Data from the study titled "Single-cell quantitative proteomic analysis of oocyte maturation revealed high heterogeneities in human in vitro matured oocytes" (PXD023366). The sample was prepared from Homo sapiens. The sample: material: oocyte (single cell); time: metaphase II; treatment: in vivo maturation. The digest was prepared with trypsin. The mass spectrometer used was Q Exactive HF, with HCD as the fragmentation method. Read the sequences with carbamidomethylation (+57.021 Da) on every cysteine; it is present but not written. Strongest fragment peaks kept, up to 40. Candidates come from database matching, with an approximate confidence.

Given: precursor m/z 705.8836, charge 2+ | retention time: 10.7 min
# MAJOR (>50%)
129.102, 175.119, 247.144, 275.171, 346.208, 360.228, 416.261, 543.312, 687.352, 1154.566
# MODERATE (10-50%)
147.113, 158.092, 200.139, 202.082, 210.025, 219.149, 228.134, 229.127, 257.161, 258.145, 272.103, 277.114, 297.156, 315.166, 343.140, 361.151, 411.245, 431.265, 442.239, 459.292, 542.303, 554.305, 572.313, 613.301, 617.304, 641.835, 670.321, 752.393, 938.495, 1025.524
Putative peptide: KKESSVTEFISR, almost certain, 99%
Formula: C61H103N17O21; Intensity explained: 18%; Cleavages seen: 6 of 11; Source protein: NACHT, LRR and PYD domains-containing protein 5 (NLRP5, P59047); Protein positions: 327-338; Protein's organism: Homo sapiens; Measured neutral mass: 1409.753 Da
Interpreted peaks: y1-NH3 (158.092), y1 (175.119), y11++ (641.835), y6 (752.393), y8 (938.495), y9 (1025.524), y10 (1154.566)